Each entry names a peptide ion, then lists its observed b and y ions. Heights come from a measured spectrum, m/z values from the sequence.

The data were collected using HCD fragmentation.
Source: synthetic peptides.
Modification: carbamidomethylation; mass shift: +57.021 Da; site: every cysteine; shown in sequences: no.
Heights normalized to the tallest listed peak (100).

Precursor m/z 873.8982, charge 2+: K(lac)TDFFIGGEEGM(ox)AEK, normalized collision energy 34
147.113	17	y1+
276.155	6	y2+
302.171	45	b2+
347.193	12	y3+
417.198	79	b3+
494.228	3	y4+
551.249	23	y5+
564.266	24	b4+
680.292	11	y6+
711.335	13	b5+
866.356	16	y8+
923.378	100	y9+
1036.462	47	y10+
1183.530	31	y11+
1330.598	9	y12+
1445.625	9	y13+
1546.673	5	y14+

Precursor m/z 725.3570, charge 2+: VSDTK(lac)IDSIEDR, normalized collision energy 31
175.119	29	y1+
187.108	22	b2+
290.146	15	y2+
302.135	15	b3+
403.182	10	b4+
416.208	2	b7++
419.188	13	y3+
424.211	2	y7++
516.266	2	b9++
524.269	1	y8++
532.273	11	y4+
574.793	6	y9++
603.298	11	b5+
619.305	41	y5+
632.307	3	y10++
675.823	1	y11++
734.332	100	y6+
831.409	2	b7+
847.416	83	y7+
1047.532	29	y8+
1148.579	9	y9+
1263.606	23	y10+
1350.638	9	y11+

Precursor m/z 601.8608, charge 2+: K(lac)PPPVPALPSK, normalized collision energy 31
147.113	19	y1+
234.145	12	y2+
298.176	24	b2+
306.689	4	y6++
331.198	36	y3+
344.705	1	b6++
356.224	1	y7++
395.229	10	b3+
404.750	3	y8++
444.282	7	y4+
453.276	60	y9++
492.282	1	b4+
501.803	55	y10++
515.319	1	y5+
591.350	3	b5+
612.372	27	y6+
688.403	4	b6+
711.440	1	y7+
808.493	29	y8+
872.524	13	b8+
905.545	100	y9+
1002.598	5	y10+

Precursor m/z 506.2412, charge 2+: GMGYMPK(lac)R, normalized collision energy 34
175.119	23	y1+
189.069	18	b2+
246.091	12	b3+
302.168	4	y4++
375.235	3	y2+
409.154	3	b4+
472.288	90	y3+
603.328	55	y4+
766.392	16	y5+
823.413	100	y6+

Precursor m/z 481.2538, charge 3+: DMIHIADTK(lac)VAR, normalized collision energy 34
173.116	3	y3++
175.119	88	y1+
246.156	65	y2+
247.075	7	b2+
273.174	7	y4++
323.698	3	y5++
345.224	100	y3+
497.218	47	b4+
541.801	4	y9++
545.341	31	y4+
610.302	22	b5+
646.388	20	y5+
681.339	15	b6+
761.415	11	y6+
796.366	9	b7+
832.452	16	y7+
897.413	6	b8+
945.536	13	y8+

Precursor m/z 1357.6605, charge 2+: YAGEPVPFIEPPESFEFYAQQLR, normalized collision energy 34
175.119	68	y1+
235.108	21	b2+
292.129	18	b3+
421.172	18	b4+
615.357	11	y5+
617.293	17	b6+
806.394	37	y13++
925.489	16	y7+
1288.632	12	y10+
1514.727	12	y12+
1611.780	100	y13+
1740.823	24	y14+